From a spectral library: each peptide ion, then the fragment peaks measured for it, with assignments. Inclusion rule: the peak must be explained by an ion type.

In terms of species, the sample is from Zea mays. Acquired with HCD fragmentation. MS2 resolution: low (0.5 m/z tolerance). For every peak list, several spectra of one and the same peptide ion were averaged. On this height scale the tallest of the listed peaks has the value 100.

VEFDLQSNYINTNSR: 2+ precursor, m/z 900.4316
1068.6: 100 y9
1196.6: 60 y10
591.4: 49 y5
981.6: 33 y8
867.5: 28 y7
1197.7: 27 y10 isotope
1179.6: 23 y10-NH3
376.2: 21 y3 or b3
477.3: 19 y4
491.3: 18 b4
1309.7: 18 y11
1424.8: 16 y12 or b12
459.3: 13 y4-H2O
1310.7: 12 y11 isotope
1051.6: 12 y9-NH3
868.5: 10 y7 isotope
1571.8: 9 y13
574.3: 8 y5-NH3
1050.6: 8 y9-H2O
1178.6: 8 y10-H2O
573.4: 7 y5-H2O
262.2: 7 y2
478.3: 7 y4 isotope
604.5: 6 b5
Certainty: very strong, 99%

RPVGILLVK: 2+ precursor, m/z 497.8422
749.6: 100 b7
721.6: 43 a7
820.7: 42 a8 or y8-H2O
848.7: 36 b8
523.4: 26 b5
608.5: 15 a6
849.7: 11 b8 isotope
838.7: 5 y8
732.6: 5 b7-NH3
619.5: 4 b6-NH3
524.4: 4 b5 isotope
733.6: 2 b7-NH3 isotope
472.4: 2 y4
618.5: 2 b6-H2O
642.6: 2 y6
Certainty: very strong, 99%

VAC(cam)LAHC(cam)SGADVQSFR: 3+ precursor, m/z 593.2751
840.1: 100 y15^2
1126.6: 98 y10
632.6: 90 y11^2
537.3: 80 y4
804.4: 74 y14^2
636.4: 73 y5
966.6: 67 y9
751.4: 48 y6
409.3: 48 y3
175.1: 46 y1
879.5: 39 y8
1127.6: 35 y10 isotope
171.1: 32 b2
1263.6: 32 y11
1142.5: 31 b11
667.8: 29 y12^2
637.4: 27 y5 isotope
520.4: 27 y4-NH3
322.3: 25 y2
967.5: 25 y9 isotope
724.6: 23 y13^2
331.2: 21 b3
515.2: 20 b5
822.5: 20 y7
Certainty: very strong, 99%